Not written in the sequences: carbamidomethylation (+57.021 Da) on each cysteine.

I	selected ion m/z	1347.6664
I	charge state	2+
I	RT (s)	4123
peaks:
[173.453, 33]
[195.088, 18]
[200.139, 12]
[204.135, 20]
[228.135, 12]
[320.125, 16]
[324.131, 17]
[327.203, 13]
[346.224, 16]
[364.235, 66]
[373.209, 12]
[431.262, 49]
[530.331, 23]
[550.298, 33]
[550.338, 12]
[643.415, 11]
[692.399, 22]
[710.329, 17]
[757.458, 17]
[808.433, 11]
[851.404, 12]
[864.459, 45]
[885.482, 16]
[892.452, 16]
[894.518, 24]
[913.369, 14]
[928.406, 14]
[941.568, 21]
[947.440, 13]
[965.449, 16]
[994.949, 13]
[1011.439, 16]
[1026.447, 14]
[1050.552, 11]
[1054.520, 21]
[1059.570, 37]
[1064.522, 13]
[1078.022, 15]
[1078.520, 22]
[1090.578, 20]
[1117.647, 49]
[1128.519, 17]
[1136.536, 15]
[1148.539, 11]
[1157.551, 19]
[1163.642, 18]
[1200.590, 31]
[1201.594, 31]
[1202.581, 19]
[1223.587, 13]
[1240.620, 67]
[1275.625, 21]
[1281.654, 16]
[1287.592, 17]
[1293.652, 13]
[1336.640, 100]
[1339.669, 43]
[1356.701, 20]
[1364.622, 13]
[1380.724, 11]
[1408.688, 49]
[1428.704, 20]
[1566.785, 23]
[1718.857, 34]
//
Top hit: LIHGECM[Oxidation]ATVGEVGNSEHNLVNIGK (prob. 45%); LIHGECM[Oxidation]ATVGEVGNSEHNLVNLGK (prob. 45%)
Explained peaks, assuming the first:
- y2 +GK, 204.135
- y4 +NI, 431.262
- y5 +V, 530.331
- y6 +L, 643.415
- y7 +N, 757.458
- y8 +H, 894.518
- y12, 1281.654
- y13 +V, 1380.724
- y15 +GE, 1566.785
- b3 +LIH, 364.235
- b5 +GE, 550.298
- b6 +C, 710.329
- b8 +M[Oxidation]A, 928.406
- b10 +TV, 1128.519
- b19++, 1026.447
- b3-H2O, 346.224
- b9-CH4SO, 965.449
- b9-H2O, 1011.439
- b10-CH4SO, 1064.522
- int M[Oxidation]AT, 320.125
- int HGE, 324.131
- int NLV, 327.203

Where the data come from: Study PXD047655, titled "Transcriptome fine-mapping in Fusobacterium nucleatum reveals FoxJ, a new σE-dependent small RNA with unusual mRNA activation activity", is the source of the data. Sample from Fusobacterium nucleatum subsp. nucleatum ATCC 23726. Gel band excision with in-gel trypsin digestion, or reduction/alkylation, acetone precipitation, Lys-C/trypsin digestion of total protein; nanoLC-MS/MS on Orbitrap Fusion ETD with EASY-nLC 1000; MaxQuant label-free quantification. Recorded for this sample: strain: ATCC 23726; material: cells; genome: NZ_CP028109.1. The sample was digested using trypsin. Spectra were recorded on Orbitrap Fusion using HCD fragmentation.